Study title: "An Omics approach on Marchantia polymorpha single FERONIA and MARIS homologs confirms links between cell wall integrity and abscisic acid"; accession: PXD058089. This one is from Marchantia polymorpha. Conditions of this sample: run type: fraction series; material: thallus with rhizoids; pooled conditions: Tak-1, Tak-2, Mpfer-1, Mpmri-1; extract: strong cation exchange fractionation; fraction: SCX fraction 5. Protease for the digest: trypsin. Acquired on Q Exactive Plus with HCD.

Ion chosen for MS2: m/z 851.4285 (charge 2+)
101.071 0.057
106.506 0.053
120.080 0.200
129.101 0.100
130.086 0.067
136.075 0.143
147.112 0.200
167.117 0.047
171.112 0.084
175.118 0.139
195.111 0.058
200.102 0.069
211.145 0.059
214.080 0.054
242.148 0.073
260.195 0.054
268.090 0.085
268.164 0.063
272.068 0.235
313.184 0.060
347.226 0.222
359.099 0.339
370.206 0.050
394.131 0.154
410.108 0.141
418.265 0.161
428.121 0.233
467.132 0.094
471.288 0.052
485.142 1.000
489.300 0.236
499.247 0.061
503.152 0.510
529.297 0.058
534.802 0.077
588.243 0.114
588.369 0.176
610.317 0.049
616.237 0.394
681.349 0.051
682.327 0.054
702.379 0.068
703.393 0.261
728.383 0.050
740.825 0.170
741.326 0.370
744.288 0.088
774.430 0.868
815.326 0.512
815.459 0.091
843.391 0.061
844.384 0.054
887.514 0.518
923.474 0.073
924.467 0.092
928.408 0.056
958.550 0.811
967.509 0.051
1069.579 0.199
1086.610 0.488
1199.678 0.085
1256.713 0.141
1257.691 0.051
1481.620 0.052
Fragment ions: 101.071 is Q immonium | 129.101 is y1-H2O | 130.086 is y1-NH3 | 147.112 is y1 | 171.112 is int. GL | 200.102 is int. QA | 242.148 is int. LQ | 260.195 is y2 | 272.068 is b2 | 313.184 is int. LQA | 347.226 is y3 | 359.099 is b3 | 370.206 is int. GLQA | 418.265 is y4 | 428.121 is b4-H2O | 471.288 is y5-H2O | 485.142 is b5-H2O | 489.300 is y5 | 503.152 is b5 | 534.802 is y11-H2O^2 | 588.243 is a6 | 588.369 is y6 | 616.237 is b6 | 703.393 is y7 | 744.288 is b7 | 774.430 is y8 | 815.326 is b8 | 887.514 is y9 | 928.408 is b9 | 958.550 is y10 | 1069.579 is y11-NH3 | 1086.610 is y11 | 1256.713 is y13
Proposed peptides:
  (pyro)-QC(cam)SSGLQAIADVAASIK (99%)
Modifications: cyclisation to pyroglutamate on the N-terminus and carbamidomethylation on C2 | Molecular formula: C71H120N20O26S | Calculated monoisotopic mass: 1700.8403 Da | Mass error: +1.2 ppm | Explained intensity: 75% | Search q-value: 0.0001 | Protein's organism: Marchantia polymorpha | Stretches of unproven order: Q1-C2